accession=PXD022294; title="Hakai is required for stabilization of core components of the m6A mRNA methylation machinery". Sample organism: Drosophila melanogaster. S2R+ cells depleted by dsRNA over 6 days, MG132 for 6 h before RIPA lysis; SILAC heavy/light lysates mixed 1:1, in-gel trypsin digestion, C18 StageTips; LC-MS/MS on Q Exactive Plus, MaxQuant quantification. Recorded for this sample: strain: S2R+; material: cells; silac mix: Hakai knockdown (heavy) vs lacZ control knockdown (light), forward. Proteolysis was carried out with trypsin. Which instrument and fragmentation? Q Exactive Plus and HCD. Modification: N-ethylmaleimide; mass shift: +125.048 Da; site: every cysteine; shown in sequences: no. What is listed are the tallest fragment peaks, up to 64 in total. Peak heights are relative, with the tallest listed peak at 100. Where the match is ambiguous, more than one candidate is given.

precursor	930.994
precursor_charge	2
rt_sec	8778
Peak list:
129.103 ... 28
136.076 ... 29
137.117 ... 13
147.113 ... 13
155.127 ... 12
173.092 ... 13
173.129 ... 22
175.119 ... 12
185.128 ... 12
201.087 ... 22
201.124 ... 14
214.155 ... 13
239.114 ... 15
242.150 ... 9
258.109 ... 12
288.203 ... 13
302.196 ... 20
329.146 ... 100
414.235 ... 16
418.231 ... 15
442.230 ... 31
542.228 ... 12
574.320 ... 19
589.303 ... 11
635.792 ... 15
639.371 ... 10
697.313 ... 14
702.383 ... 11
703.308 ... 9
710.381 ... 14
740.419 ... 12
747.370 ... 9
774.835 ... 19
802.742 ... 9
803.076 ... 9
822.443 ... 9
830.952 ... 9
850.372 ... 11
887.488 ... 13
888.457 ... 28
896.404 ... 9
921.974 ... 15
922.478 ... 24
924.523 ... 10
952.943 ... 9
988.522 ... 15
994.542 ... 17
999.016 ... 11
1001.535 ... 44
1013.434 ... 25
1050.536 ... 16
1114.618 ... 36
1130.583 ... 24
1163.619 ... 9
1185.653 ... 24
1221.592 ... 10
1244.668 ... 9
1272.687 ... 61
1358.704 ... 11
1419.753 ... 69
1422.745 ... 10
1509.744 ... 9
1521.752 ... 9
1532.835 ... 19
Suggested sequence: AEQIFSALNFTSHIFK[+8.0142], 0.99
Molecular formula: C81[13C]6H129N19[15N]2O24
Theoretical neutral mass: 1859.9661 Da
Explained intensity: 54%
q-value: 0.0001
Source protein: Replication protein A 70 kDa DNA-binding subunit (RPA1, Q24492)
Species: Drosophila melanogaster
Measured neutral mass: 1859.973 Da
Residues the ladder does not order: A1-E2, S12-I14
Peaks accounted for: b3 329.146, y12 1419.753, y11 1272.687, y8 1001.535, y9 1114.618, b4 442.230, y10 1185.653, precursor-17^2+ 922.478, b2 201.087, y2 302.196, y13 1532.835, a4 414.235, y12^2+ 710.381, internal-QI-28 214.155, y1-18 137.117, a2 173.092, y7 887.488, internal-AL 185.128, y6 740.419, internal-EQ 258.109, y1 155.127, b5 589.303, y5 639.371, y14^2+ 830.952, internal-QI 242.150, b7 747.370, y14-17^2+ 822.443